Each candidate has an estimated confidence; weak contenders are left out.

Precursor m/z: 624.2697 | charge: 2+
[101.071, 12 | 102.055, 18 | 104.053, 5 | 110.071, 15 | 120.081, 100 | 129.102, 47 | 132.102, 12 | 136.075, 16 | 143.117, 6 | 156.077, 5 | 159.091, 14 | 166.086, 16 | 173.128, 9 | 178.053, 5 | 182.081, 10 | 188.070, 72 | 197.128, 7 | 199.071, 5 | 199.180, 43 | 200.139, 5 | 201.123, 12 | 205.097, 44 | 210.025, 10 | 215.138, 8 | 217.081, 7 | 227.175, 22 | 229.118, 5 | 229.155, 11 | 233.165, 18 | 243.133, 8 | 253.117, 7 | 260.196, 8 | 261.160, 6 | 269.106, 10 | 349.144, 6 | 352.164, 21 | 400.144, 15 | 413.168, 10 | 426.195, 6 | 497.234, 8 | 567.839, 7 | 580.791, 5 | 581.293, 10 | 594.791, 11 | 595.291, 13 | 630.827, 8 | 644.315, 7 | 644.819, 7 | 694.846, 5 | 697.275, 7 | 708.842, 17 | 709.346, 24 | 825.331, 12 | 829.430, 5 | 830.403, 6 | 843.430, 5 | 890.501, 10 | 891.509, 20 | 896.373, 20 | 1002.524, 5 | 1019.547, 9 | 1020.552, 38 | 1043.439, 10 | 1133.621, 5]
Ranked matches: {"MHMPAEQAFW": "99%"}
Modifications: none
Elemental formula: C57H78N14O14S2
Calculated monoisotopic mass: 1246.5263 Da
Share of listed intensity explained: 36%
Bond coverage: 6 of 9
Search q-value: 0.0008
Observed mass: 1246.525 Da
Peak identities: 101.071 = Q immonium | 102.055 = E immonium | 104.053 = M immonium | 110.071 = H immonium | 120.081 = F immonium | 159.091 = W immonium | 205.097 = y1 | 269.106 = b2 | 349.144 = b6^2+ | 352.164 = y2 | 400.144 = b3 | 413.168 = b7^2+ | 426.195 = int(PAEQ) | 497.234 = int(PAEQA) | 697.275 = b6 | 825.331 = b7 | 896.373 = b8 | 1043.439 = b9

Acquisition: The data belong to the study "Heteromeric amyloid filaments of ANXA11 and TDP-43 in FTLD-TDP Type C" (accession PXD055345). Sample: Homo sapiens. The digesting enzyme was chymotrypsin. The measurements used Q Exactive Plus as the mass spectrometer and HCD for fragmentation.